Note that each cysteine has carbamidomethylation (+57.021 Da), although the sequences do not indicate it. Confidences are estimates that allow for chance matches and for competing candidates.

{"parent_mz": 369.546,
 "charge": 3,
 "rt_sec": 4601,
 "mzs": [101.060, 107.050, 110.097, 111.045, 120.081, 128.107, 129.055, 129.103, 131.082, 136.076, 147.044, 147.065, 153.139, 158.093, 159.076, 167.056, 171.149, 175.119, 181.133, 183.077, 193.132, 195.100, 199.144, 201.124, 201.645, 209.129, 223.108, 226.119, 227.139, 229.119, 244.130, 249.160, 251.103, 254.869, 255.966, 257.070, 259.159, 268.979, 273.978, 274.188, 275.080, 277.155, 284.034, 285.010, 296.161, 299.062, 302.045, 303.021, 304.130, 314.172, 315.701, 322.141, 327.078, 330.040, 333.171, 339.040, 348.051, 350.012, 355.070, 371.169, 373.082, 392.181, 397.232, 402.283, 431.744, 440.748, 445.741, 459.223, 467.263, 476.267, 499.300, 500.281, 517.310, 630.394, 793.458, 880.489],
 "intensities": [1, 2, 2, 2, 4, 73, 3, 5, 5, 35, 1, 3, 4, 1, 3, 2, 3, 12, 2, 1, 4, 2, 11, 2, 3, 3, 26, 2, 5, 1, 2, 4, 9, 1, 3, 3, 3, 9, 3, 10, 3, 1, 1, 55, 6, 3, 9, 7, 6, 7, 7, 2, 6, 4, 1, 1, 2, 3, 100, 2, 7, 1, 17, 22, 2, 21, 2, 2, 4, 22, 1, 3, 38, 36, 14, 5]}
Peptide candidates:
1. [Acetyl]-LASYLDKVR, probability 0.99
PTMs: acetylation on the N-terminus | Molecular formula: C50H83N13O15 | Calculated mass: 1105.6132 Da | Bonds covered: 8 of 8
Marked peaks: 175.119 = y_1; 274.188 = y_2; 402.283 = y_3; 201.645 = y_3^2; 517.310 = y_4; 259.159 = y_4^2; 630.394 = y_5; 315.701 = y_5^2; 793.458 = y_6; 397.232 = y_6^2; 880.489 = y_7; 440.748 = y_7^2; 476.267 = y_8^2; 227.139 = b_2; 314.172 = b_3; 158.093 = y_1-NH3; 193.132 = y_3-NH3^2; 499.300 = y_4-H2O; 500.281 = y_4-NH3; 431.744 = y_7-H2O^2; 467.263 = y_8-H2O^2; 209.129 = b_2-H2O; 296.161 = b_3-H2O; 459.223 = b_4-H2O; 128.107 = a_1; 199.144 = a_2; 131.082 = internal AS-CO; 159.076 = internal AS; 201.124 = internal LD-CO; 223.108 = internal SY-CO; 229.119 = internal LD; 244.130 = internal DK; 249.160 = internal YL-CO; 251.103 = internal SY; 277.155 = internal YL; 304.130 = internal ASY-H2O; 322.141 = internal ASY; 392.181 = internal YLD; 136.076 = immonium Y

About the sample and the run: Biological source: Homo sapiens. Enzymatic digestion was performed using trypsin. Dissociation method: HCD.